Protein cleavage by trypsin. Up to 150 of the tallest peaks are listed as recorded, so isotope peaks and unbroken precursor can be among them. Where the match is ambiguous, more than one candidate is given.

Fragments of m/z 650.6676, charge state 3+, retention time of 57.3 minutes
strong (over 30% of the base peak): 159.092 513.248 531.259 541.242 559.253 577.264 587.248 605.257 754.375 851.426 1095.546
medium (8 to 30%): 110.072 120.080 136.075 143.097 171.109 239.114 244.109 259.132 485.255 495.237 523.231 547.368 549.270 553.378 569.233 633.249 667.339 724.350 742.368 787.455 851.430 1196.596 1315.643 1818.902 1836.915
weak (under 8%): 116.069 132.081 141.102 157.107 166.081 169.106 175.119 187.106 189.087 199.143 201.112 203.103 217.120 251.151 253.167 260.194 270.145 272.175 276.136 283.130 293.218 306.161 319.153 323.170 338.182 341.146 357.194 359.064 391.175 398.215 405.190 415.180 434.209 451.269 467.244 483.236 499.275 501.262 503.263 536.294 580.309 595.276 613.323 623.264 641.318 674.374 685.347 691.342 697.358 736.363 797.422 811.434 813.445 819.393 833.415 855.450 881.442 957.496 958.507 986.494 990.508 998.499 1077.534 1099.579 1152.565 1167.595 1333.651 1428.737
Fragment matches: 175.12: y1 +R, 338.18: y2 +Y, 451.27: y3 +I, 580.31: y4 +E, 667.34: y5 +S, 754.38: y6 +S, 851.43: y7 +P, 998.50: y8 +F, 1095.55: y9 +P, 1196.60: y10 +T, 1333.65: y11 +H, 797.42: y13++ +FL, 1836.92: y15 +GW, 357.19: b3 +IGW, 855.45: b7, 1099.58: b9 +PF, 157.11: y1-H2O, 736.36: y6-H2O, 833.42: y7-H2O, 1077.53: y9-H2O, 1315.64: y11-H2O, 1428.74: y12-H2O, 881.44: y14-H2O++, 1818.90: y15-H2O, 391.18: internal GWF, 483.24: internal HTPF, 110.07: imm. H, 120.08: imm. F, 136.08: imm. Y, 159.09: imm. W
Top hit: IGWFLHTPFPSSEIYR (confidence 90%) or LGWFLHTPFPSSEIYR (confidence 10%)
I/L variants: identical fragment masses.
Modifications: none; Formula: C95H132N22O23; Bond coverage: 13 of 15; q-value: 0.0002; Order not fixed by the main ion series: G2-W3, F4-L5